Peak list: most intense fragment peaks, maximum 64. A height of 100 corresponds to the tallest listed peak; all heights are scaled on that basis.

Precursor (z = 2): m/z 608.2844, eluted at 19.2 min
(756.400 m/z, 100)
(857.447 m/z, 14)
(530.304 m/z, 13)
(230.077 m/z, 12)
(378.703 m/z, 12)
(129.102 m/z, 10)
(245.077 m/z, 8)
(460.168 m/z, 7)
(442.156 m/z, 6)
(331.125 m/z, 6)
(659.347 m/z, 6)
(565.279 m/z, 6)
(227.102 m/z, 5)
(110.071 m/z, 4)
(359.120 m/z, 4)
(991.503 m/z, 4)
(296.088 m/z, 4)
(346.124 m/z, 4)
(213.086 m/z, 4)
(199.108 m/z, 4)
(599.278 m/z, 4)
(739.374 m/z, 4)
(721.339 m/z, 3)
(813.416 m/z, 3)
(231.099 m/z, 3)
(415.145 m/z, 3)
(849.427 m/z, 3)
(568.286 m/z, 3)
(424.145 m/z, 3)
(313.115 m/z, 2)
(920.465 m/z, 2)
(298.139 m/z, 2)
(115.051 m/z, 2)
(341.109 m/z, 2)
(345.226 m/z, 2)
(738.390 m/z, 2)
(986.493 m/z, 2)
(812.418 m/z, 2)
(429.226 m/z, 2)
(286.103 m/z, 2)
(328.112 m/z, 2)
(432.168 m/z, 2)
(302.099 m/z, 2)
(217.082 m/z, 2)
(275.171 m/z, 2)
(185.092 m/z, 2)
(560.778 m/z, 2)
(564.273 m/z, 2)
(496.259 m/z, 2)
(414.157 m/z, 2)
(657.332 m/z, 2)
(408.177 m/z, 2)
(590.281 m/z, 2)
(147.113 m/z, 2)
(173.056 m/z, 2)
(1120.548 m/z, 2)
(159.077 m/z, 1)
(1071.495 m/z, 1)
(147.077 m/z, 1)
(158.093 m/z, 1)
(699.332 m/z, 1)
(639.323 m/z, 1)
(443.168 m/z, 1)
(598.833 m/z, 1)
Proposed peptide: GGDETPEGQRAV
Estimated probability: 99%
Modified residues: none
Formula: C48H78N16O21
Source protein: UDP-glucose 6-dehydrogenase (UGDH, O60701)
Organism: Homo sapiens
Observed mass: 1214.554 Da
Order not shown by the fragments: G8-Q9, R10-V12
Explained peaks: 756.400: y_7, 857.447: y_8, 530.304: y_5, 230.077: b_3, 378.703: y_7²⁺, 245.077: internal DE, 460.168: b_5, 442.156: b_5-H2O, 331.125: a_4, 659.347: y_6, 227.102: internal PE, 359.120: b_4, 346.124: internal DET, 213.086: internal ET-H2O, 199.108: internal TP, 599.278: parent-H2O²⁺, 739.374: y_7-NH3, 231.099: internal ET, 568.286: internal PEGQR, 115.051: b_2, 341.109: b_4-H2O, 345.226: y_3, 738.390: y_7-H2O, 986.493: y_9, 429.226: y_8²⁺, 328.112: internal DET-H2O, 302.099: internal GDE, 217.082: internal DE-CO, 173.056: internal GD, 639.323: internal PEGQRA

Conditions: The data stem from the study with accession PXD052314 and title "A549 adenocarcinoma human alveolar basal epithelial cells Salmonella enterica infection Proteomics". Species in the dataset: Escherichia coli and Homo sapiens. Conditions of this sample: strain: A549; material: cells. A protease was not used on the sample before the peptides were measured. MS instrument: Orbitrap Exploris 480 | fragmentation: HCD.